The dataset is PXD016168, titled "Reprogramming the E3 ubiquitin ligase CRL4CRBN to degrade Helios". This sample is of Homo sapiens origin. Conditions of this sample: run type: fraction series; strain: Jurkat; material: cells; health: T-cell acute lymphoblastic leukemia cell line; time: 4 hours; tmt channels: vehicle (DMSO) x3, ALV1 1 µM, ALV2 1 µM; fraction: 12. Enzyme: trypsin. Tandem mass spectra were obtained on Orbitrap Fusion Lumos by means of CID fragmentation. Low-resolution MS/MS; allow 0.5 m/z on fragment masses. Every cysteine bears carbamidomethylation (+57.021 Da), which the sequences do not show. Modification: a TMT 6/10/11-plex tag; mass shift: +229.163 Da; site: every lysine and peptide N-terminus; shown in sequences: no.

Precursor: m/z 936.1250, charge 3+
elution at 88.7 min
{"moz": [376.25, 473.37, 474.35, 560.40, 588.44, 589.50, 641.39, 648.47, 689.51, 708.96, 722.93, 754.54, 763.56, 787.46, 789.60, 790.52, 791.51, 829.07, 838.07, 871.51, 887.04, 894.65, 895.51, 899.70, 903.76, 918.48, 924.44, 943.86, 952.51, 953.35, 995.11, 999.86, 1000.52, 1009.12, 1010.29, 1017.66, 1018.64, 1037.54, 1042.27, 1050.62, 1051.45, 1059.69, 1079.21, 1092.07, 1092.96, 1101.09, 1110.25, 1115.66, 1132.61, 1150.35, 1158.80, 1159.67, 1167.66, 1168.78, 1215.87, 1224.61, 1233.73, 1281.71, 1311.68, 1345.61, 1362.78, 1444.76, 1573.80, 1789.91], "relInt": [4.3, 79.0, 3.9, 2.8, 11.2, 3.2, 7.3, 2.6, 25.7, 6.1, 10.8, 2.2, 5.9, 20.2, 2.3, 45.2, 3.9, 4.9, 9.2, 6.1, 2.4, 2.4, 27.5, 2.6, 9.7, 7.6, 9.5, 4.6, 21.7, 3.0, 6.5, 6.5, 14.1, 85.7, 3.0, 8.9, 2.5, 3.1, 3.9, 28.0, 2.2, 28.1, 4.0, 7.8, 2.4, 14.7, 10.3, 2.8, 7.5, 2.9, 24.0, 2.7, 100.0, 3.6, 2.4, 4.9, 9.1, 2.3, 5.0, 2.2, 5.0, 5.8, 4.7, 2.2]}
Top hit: PLHADMDTNGYETDNLTTDPK
Assignment confidence: near certain
Mass error: -0.0 ppm
Intensity explained: 84%
Cleavages seen: 15 of 20
Protein: Mesoderm induction early response protein 1 (MIER1, Q8N108)
Location: 436-456
Organism: Homo sapiens
Stretches of unproven order: P1-A4, D5-M6, T8-N9
Ion assignments: 376.25 y1 +K, 473.37 y2 +P, 588.44 y3 +D, 689.51 y4 +T, 790.52 y5 +T, 903.76 y6 +L, 1017.66 y7 +N, 1132.61 y8 +D, 1233.73 y9 +T, 1362.78 y10 +E, 899.70 y14++, 648.47 b4, 894.65 b6 +DM, 1224.61 b9 +DTN, 1281.71 b10 +G, 641.39 b10++, 1444.76 b11 +Y, 722.93 b11++, 1573.80 b12 +E, 787.46 b12++, 838.07 b13++ +T, 1789.91 b14 +D, 895.51 b14++, 952.51 b15++ +N, 1009.12 b16++ +L, 1059.69 b17++ +T, 1110.25 b18++ +T, 1167.66 b19++ +D, 754.54 y11-H2O++, 829.07 b13-H2O++, 1050.62 b17-H2O++, 1101.09 b18-H2O++, 1158.80 b19-H2O++, 474.35 y2 M+1, 589.50 y3 M+1, 791.51 y5 M+1, 1018.64 y7 M+1